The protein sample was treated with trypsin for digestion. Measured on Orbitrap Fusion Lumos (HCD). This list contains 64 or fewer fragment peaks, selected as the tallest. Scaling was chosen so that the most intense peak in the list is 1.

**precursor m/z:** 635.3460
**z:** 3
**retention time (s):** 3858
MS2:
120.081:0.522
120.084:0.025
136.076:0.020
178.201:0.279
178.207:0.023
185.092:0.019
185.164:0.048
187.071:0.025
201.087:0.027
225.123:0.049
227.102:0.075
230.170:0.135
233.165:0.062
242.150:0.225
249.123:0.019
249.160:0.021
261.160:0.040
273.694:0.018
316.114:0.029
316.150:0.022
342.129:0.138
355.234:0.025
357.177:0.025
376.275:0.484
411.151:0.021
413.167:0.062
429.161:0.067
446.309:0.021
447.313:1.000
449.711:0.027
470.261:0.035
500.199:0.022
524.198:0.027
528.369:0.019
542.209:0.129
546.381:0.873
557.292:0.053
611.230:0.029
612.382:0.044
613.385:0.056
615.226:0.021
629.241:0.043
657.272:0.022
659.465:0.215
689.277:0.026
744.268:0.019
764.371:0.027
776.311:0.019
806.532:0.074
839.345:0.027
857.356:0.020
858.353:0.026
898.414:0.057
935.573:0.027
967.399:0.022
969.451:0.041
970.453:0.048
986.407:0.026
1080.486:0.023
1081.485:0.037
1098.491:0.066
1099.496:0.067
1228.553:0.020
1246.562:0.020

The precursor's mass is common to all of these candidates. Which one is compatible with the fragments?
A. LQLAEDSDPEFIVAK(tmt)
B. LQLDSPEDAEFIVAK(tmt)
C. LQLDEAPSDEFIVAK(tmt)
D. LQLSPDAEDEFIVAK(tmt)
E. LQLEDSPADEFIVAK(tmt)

B. The b and y ion matches total 11 for A, 14 for B, 12 for C, 11 for D and 11 for E.

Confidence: 99%
What each peak is: 120.08 F immonium, 185.09 internal-SP, 187.07 internal-DA, 201.09 internal-AE, 225.12 b2-NH3, 227.10 internal-PE, 230.17 whole tag, 233.17 internal-FI-CO, 242.15 b2, 261.16 internal-FI, 273.69 y3 2+, 316.11 internal-EDA, 316.15 internal-LDS, 342.13 internal-PED, 355.23 b3, 357.18 internal-QLD, 376.28 y1, 413.17 internal-PEDA, 429.16 internal-DSPE, 447.31 y2, 470.26 b4, 528.37 y3-H2O, 542.21 internal-PEDAE, 546.38 y3, 557.29 b5, 659.47 y4, 689.28 internal-PEDAEF, 806.53 y5, 898.41 b8, 935.57 y6, 969.45 b9, 970.45 b9 isotope, 1080.49 b10-H2O, 1098.49 b10, 1099.50 b10 isotope